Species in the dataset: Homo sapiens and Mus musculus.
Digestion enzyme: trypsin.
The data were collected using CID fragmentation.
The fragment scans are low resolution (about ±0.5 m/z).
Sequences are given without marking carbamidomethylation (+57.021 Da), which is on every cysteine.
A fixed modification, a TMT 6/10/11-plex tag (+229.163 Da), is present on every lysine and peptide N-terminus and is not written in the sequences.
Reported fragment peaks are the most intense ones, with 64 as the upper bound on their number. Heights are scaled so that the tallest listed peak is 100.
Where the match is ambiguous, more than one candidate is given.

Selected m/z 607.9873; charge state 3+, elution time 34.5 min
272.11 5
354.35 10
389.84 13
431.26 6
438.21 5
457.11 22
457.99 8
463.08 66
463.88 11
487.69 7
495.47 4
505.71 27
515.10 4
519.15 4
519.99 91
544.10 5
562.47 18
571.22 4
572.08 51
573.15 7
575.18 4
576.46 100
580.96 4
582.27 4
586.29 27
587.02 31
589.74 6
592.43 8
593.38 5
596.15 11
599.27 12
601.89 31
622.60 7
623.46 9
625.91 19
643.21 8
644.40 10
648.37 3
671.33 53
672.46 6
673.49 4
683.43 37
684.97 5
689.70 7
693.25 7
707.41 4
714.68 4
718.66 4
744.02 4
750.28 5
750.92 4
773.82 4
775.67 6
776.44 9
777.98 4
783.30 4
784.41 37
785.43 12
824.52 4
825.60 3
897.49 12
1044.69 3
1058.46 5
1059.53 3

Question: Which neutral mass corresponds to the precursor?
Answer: That works out to 1820.940 Da: (m/z − 1.00728) × 3.

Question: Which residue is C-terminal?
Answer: Arginine, R.

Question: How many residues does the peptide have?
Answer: The peptide is 15 residues long.

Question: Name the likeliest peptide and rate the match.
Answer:
- AHGPDAM[+15.9949]ILVDGQPR | 99%

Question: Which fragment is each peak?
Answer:
ion	m/z
y2	272.11
b5^2	354.35
b6^2	389.84
b2	438.21
y4	457.11
y4 isotope	457.99
b7^2	463.08
b3	495.47
b8^2	519.99
y5	572.08
y5 isotope	573.15
b9^2	576.46
b4	592.43
parent-H2O^3	601.89
b10^2	625.91
y6	671.33
y6 isotope	672.46
b11^2	683.43
b5	707.41
y7	784.41
y7 isotope	785.43
b14^2	824.52
y8	897.49
y9	1044.69